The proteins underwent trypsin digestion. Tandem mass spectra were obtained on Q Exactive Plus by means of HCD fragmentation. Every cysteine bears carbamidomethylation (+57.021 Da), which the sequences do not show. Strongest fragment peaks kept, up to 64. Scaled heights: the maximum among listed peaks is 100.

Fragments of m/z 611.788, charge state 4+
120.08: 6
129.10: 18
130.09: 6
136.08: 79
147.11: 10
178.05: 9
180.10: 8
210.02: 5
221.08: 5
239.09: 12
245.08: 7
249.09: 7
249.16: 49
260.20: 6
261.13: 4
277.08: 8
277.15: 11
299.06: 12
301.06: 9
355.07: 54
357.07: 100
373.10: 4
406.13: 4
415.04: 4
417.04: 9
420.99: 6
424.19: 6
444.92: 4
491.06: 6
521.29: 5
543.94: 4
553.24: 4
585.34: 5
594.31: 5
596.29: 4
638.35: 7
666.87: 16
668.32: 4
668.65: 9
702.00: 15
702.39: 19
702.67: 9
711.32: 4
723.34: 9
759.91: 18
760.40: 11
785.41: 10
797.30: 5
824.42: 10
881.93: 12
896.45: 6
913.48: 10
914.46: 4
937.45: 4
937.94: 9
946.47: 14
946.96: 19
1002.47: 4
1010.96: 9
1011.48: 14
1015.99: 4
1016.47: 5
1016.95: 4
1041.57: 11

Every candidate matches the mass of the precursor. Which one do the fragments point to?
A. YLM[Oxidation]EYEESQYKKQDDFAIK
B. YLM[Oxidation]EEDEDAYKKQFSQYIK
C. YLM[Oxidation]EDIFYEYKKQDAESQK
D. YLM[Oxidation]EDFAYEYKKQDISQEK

Choice B (YLM[Oxidation]EEDEDAYKKQFSQYIK).

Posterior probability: 99%
What each peak is: 147.11 is y1; 260.20 is y2; 638.35 is y5; 785.41 is y6; 913.48 is y7; 1041.57 is y8; 521.29 is y8++; 585.34 is y9++; 666.87 is y10++; 444.92 is y10+++; 702.39 is y11++; 759.91 is y12++; 824.42 is y13++; 881.93 is y14++; 946.47 is y15++; 1010.96 is y16++; 723.34 is y17+++; 277.15 is b2; 424.19 is b3; 553.24 is b4; 797.30 is b6; 129.10 is y1-H2O; 130.09 is y1-NH3; 896.45 is y7-NH3; 937.45 is y15-H2O++; 937.94 is y15-NH3++; 1002.47 is y16-NH3++; 249.16 is a2; 245.08 is int(ED); 249.09 is int(M[Oxidation]E-CO); 261.13 is int(LM[Oxidation]); 277.08 is int(M[Oxidation]E); 120.08 is F immonium; 136.08 is Y immonium; 946.96 is y15++ 13C